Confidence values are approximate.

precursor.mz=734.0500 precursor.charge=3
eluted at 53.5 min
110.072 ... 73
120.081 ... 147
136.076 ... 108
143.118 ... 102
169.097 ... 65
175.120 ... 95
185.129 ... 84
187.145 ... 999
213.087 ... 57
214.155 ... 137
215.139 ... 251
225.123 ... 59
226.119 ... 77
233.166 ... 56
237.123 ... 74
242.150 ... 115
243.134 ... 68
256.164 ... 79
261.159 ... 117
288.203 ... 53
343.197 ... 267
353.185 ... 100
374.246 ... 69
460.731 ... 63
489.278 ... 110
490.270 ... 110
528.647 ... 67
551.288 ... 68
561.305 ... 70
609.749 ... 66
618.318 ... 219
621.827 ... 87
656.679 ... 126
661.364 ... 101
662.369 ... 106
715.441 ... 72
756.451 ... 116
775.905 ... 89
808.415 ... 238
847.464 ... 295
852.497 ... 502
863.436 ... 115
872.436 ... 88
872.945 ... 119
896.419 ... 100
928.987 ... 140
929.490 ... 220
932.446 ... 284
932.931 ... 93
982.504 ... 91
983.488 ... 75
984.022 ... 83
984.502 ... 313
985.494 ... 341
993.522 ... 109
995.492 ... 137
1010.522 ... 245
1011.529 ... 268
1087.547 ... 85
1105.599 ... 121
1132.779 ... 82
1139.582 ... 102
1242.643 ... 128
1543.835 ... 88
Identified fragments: 175.120 y1 +R; 489.278 y4 +SLN; 618.318 y5 +E; 1105.599 y10; 1242.643 y11 +H; 621.827 y11 2+; 872.436 y15 2+; 928.987 y16 2+ +I; 215.139 b2 +TI; 343.197 b3 +Q; 863.436 y15-H2O 2+; 984.502 y17-NH3 2+; 187.145 a2; 110.072 Imm-H; 120.081 Imm-F; 872.945 y15 2+ isotope; 929.490 y16 2+ isotope
Call: TIQIEFPQHSSSLLESLNR via the M+1 peak 85%; other 15%
Formula: C96H155N27O32 | Calculated mass: 2198.1331 Da | Intensity explained: 38% | Cleavages seen: 8 of 18 | Protein's organism: Homo sapiens | Observed mass: 2199.128 Da (M+1 peak)

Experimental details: Species of origin: Homo sapiens. Enzyme: trypsin. Note that fragmentation was by HCD.